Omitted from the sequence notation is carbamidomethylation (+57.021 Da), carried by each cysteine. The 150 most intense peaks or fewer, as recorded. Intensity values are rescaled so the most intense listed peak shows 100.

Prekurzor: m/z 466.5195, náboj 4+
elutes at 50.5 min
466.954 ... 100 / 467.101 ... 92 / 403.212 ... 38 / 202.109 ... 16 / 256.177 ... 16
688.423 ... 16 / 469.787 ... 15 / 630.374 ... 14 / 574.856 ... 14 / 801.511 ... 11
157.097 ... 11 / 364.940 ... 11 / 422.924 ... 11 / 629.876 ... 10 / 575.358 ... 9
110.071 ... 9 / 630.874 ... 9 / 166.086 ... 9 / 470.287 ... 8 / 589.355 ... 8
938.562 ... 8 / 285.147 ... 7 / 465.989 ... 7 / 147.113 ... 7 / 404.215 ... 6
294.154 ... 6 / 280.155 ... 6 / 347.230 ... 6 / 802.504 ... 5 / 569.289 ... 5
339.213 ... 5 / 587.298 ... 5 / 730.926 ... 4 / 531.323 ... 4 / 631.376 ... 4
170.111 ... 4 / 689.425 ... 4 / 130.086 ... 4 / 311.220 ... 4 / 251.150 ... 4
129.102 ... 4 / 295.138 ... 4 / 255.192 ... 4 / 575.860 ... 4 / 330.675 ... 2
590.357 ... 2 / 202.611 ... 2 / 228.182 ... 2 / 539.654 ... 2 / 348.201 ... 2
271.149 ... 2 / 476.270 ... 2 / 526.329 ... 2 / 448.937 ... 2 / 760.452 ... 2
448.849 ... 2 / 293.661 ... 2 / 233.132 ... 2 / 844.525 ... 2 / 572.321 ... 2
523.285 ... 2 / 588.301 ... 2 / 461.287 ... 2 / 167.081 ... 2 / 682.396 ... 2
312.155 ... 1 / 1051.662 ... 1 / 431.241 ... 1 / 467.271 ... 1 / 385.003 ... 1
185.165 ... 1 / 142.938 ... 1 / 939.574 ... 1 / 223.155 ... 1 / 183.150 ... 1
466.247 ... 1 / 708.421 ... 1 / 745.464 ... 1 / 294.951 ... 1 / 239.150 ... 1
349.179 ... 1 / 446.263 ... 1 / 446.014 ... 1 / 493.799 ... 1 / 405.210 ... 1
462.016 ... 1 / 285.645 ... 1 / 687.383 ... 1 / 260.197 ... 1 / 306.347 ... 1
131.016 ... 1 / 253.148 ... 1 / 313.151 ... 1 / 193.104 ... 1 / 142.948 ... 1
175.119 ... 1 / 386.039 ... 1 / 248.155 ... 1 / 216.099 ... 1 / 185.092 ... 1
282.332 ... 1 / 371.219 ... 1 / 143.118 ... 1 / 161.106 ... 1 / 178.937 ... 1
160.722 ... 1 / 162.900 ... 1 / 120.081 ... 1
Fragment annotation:
147.113 y1 +K
260.197 y2 +L
347.230 y3 +S
476.270 y4 +E
589.355 y5 +L
688.423 y6 +V
801.511 y7 +I
938.562 y8 +H
469.787 y8^2+
1051.662 y9 +L
526.329 y9^2+
574.856 y10^2+ +P
682.396 y12^2+ +SQ
730.926 y13^2+ +P
256.177 b2 +RV
403.212 b3 +M[Oxidation]
202.109 b3^2+
587.298 b5 +PS
294.154 b5^2+
129.102 y1-H2O
130.086 y1-NH3
629.876 y11-H2O^2+
630.374 y11-NH3^2+
239.150 b2-NH3
120.081 b2-NH3^2+
339.213 b3-CH4SO
193.104 b3-H2O^2+
569.289 b5-H2O
285.147 b5-H2O^2+
349.179 b6-H2O^2+
228.182 a2
462.016 prec-H2O^4+
157.097 int(PS-CO)
167.081 int(PS-H2O)
185.092 int(PS)
216.099 int(SQ)
223.155 int(LH-CO)
251.150 int(LH)
295.138 int(PSQ-H2O)
313.151 int(PSQ)
348.201 int(PLH)
461.287 int(PLHI)
523.285 int(PSQPL)
110.071 imm. H
202.611 b3^2+ isotope
285.645 b5-H2O^2+ isotope
404.215 b3 isotope
470.287 y8^2+ isotope
575.358 y10^2+ isotope
575.860 y10^2+ 2nd isotope
588.301 b5 isotope
590.357 y5 isotope
630.874 y11-NH3^2+ isotope
631.376 y11-NH3^2+ 2nd isotope
689.425 y6 isotope
Likeliest peptide: RVM[Oxidation]PSQPLHIVLESLK
Certainty: almost certain, 99%
Theoretical neutral mass: 1862.0448 Da
Error: +2.2 ppm
Bonds covered: 14 of 15
Protein match: Dual specificity protein phosphatase 10 (DUSP10, Q9Y6W6)
Organism: Homo sapiens
Order not shown by the fragments: R1-V2

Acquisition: Organism of origin: Homo sapiens. MS2 fragmentation method: HCD.